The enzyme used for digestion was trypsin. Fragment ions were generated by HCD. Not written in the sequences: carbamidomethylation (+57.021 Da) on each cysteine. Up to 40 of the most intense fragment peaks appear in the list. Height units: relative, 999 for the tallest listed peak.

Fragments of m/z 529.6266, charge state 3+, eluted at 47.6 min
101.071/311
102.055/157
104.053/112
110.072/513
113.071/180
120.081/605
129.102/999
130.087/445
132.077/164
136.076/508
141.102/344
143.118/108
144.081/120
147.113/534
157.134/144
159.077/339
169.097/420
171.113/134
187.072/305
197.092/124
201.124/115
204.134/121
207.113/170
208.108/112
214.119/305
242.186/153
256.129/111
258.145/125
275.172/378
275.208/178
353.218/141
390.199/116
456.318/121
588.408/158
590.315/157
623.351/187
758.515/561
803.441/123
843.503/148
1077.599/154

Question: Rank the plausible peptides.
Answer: VNQPASFAIRLN(deam)GAK (confidence 98%)

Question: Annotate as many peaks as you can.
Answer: 101.071 -> immonium Q; 120.081 -> immonium F; 129.102 -> y1-H2O; 130.087 -> y1-NH3; 147.113 -> y1; 197.092 -> b2-NH3; 201.124 -> y2-NH3; 214.119 -> b2; 256.129 -> PAS internal; 258.145 -> y3-NH3; 275.172 -> y3; 390.199 -> y4; 623.351 -> y12 2+; 843.503 -> y8; 1077.599 -> y10

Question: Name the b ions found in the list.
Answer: b2.

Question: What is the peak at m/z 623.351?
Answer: The signal at m/z 623.351 is annotated y12 2+: the last 12 residues (PASFAIRLNGAK), charge 2+.